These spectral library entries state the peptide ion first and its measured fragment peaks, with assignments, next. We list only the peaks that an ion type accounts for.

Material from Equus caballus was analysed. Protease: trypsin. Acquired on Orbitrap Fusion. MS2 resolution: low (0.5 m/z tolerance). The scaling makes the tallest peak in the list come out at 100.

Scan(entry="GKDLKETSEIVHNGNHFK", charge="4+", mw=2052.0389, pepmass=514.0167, data=[(623.7, 100, "y16^3"), (585.1, 85, "y15^3"), (597.7, 23, "y10^2"), (756.6, 22, "y13^2"), (636.5, 21, "b17^3"), (301.2, 16, "b3"), (602.3, 11, "y5")])
Est. probability: 0.99

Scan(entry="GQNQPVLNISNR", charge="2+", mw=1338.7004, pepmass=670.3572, data=[(912.5, 100, "y8"), (661.7, 52, "parent-18^2"), (913.5, 34, "y8 isotope"), (376.2, 28, "y3"), (577.9, 26, "y10^2"), (603.4, 23, "y5"), (428.2, 20, "b4"), (716.4, 18, "y6"), (737.4, 13, "b7"), (489.3, 12, "y4"), (964.5, 10, "b9"), (411.2, 9, "b4-17"), (947.4, 9, "b9-17"), (1040.6, 9, "y9"), (624.3, 8, "b6"), (717.4, 6, "y6 isotope"), (604.4, 5, "y5 isotope"), (1154.6, 5, "y10"), (851.4, 5, "b8"), (815.5, 5, "y7"), (720.4, 5, "b7-17"), (965.5, 4, "b9 isotope"), (948.4, 4, "b9-17 isotope"), (834.5, 4, "b8-17"), (300.1, 4, "b3"), (738.4, 4, "b7 isotope"), (1051.6, 3, "b10"), (625.3, 3, "b6 isotope"), (607.3, 3, "b6-17"), (289.2, 3, "y2"), (377.1, 3, "y3 isotope"), (1155.5, 3, "y10 isotope"), (410.2, 3, "b4-18")])
Est. probability: 0.99